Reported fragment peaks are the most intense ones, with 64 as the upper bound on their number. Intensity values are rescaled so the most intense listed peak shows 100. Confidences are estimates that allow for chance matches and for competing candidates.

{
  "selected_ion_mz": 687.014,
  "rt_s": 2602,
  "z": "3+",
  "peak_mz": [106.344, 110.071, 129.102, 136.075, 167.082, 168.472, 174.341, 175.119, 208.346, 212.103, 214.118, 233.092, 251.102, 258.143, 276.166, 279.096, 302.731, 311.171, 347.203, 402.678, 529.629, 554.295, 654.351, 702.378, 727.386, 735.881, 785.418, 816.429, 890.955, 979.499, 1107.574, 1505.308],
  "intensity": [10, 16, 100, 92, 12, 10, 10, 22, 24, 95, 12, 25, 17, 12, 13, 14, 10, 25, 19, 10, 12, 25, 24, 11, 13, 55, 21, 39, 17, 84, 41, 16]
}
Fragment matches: 175.12 -> y1, 276.17 -> y2, 347.20 -> y3, 702.38 -> y6, 816.43 -> y7, 979.50 -> y8, 1107.57 -> y9, 554.30 -> y9++, 654.35 -> y11++, 735.88 -> y12++, 785.42 -> y13++, 890.96 -> y15++, 279.10 -> b2, 727.39 -> y12-NH3++, 251.10 -> a2, 212.10 -> int(PN), 214.12 -> int(NV), 311.17 -> int(PNV), 136.08 -> imm. Y
First choice: YDPNVYSIKYNNQLATR
Est. probability: 99%
Modifications: none
Calculated monoisotopic mass: 2058.0171 Da

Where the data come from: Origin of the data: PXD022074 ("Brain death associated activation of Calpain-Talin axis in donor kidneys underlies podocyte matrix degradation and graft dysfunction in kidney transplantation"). Species sampled: Homo sapiens. The digesting enzyme was trypsin. Spectra from Q Exactive HF.